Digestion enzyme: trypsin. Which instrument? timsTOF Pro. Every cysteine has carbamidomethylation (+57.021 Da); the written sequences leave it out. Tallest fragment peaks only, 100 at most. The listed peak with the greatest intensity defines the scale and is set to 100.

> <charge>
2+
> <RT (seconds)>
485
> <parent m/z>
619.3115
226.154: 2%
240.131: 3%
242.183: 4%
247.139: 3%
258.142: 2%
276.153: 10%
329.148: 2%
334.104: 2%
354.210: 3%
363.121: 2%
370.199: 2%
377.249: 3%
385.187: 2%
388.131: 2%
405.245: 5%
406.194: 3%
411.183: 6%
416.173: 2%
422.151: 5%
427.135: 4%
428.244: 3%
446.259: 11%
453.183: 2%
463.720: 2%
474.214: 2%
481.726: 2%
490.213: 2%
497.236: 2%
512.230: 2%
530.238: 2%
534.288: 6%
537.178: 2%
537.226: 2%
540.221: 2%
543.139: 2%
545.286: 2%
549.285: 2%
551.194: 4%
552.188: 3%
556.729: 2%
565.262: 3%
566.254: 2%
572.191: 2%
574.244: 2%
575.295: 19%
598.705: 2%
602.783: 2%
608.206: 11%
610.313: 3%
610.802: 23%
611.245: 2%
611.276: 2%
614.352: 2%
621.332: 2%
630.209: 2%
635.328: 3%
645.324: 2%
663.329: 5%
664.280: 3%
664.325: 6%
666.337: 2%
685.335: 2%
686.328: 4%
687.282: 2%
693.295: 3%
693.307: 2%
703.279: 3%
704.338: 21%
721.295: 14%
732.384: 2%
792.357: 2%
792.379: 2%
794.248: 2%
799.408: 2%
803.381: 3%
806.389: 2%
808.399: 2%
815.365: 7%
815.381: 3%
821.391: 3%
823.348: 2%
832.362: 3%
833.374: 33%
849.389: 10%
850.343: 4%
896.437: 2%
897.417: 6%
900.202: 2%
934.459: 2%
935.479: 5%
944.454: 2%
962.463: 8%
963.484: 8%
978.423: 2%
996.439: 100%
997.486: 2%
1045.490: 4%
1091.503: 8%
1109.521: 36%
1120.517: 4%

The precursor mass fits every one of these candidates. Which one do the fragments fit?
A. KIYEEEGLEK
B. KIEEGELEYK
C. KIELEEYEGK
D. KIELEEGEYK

(A)
Ion matches (b and y): 13 for A, 5 for B, 3 for C and 4 for D.

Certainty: 0.99
Fragment ions: {"b2+": 242.18, "y2-H2O+": 258.14, "y2+": 276.15, "a3+": 377.25, "int(EEE)": 388.13, "b3+": 405.25, "int(IYE)": 406.19, "int(YEE)": 422.15, "y4-H2O+": 428.24, "y4+": 446.26, "y8-NH3++": 490.21, "b4+": 534.29, "int(YEEE)": 551.19, "y5+": 575.30, "precursor-H2O++": 610.31, "precursor-NH3++": 610.80, "a5+": 635.33, "b5-H2O+": 645.32, "b5+": 663.33, "y6-H2O+": 686.33, "y6+": 704.34, "b6+": 792.38, "y7-H2O+": 815.38, "a7+": 821.39, "b7-NH3+": 832.36, "y7+": 833.37, "b7+": 849.39, "b8-H2O+": 944.45, "b8+": 962.46, "y8-H2O+": 978.42, "y8+": 996.44, "b9+": 1091.50, "y9+": 1109.52}